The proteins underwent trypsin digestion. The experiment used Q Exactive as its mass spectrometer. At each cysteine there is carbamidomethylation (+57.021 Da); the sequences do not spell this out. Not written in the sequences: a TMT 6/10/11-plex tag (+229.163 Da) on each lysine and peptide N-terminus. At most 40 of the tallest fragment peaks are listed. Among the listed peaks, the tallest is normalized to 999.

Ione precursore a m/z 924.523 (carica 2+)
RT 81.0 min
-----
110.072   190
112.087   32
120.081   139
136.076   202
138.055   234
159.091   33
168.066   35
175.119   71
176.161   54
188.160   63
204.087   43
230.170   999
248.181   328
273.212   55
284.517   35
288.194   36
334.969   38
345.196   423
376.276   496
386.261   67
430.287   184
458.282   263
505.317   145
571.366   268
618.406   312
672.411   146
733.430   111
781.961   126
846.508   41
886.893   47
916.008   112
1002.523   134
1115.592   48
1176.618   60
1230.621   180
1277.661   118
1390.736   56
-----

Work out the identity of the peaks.
376.276 (y1+ +K) | 505.317 (y2+ +E) | 618.406 (y3+ +I) | 733.430 (y4+ +D) | 846.508 (y5+ +I) | 1176.618 (y8+ +SNE) | 1277.661 (y9+ +T) | 1390.736 (y10+ +L) | 345.196 (b1+ +D) | 458.282 (b2+ +I) | 571.366 (b3+ +L) | 672.411 (b4+ +T) | 1002.523 (b7+ +SNE) | 1115.592 (b8+ +I) | 1230.621 (b9+ +D) | 430.287 (a2+) | 916.008 (precursor-NH3++) | 230.170 (tag ion)

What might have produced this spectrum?
DILTSNEIDIEK
Certainty: 99%
Also possible: none